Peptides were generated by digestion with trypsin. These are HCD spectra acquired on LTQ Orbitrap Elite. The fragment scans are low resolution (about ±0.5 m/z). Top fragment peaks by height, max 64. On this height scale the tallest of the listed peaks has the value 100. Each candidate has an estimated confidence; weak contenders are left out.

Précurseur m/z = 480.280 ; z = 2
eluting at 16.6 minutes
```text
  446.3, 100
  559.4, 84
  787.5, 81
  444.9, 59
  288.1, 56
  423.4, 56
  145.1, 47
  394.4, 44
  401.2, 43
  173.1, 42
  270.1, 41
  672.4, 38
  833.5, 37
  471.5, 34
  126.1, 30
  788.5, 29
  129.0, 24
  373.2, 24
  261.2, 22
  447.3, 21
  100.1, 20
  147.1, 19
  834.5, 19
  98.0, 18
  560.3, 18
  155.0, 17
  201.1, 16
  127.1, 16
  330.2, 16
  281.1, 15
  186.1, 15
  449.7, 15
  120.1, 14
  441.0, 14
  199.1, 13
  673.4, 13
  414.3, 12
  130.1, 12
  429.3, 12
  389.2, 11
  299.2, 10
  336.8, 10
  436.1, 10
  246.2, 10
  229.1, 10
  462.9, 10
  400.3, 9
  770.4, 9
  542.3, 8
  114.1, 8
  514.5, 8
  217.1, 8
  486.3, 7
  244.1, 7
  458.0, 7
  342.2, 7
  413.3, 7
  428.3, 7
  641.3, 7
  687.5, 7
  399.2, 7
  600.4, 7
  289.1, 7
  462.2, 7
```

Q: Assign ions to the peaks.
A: 147.1 (y1), 261.2 (y2), 389.2 (y3), 446.3 (y4), 559.4 (y5), 672.4 (y6), 336.8 (y6(2+)), 787.5 (y7), 394.4 (y7(2+)), 444.9 (y8(2+)), 173.1 (b2), 288.1 (b3), 401.2 (b4), 514.5 (b5), 129.0 (y1-H2O), 244.1 (y2-NH3), 428.3 (y4-H2O), 429.3 (y4-NH3), 542.3 (y5-NH3), 770.4 (y7-NH3), 155.0 (b2-H2O), 270.1 (b3-H2O), 145.1 (a2), 373.2 (a4), 486.3 (a5), 471.5 (prec-H2O(2+)), 447.3 (y4 iso1), 560.3 (y5 iso1), 673.4 (y6 iso1), 788.5 (y7 iso1)

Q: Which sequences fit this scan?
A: ATDLIGKNK
Posterior probability: 0.99

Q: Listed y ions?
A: y1, y2, y3, y4, y5, y6, y7 and y8.

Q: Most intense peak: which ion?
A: The peak at m/z 446.3 comes from y4, that is, the last 4 residues (GKNK), charge 1+.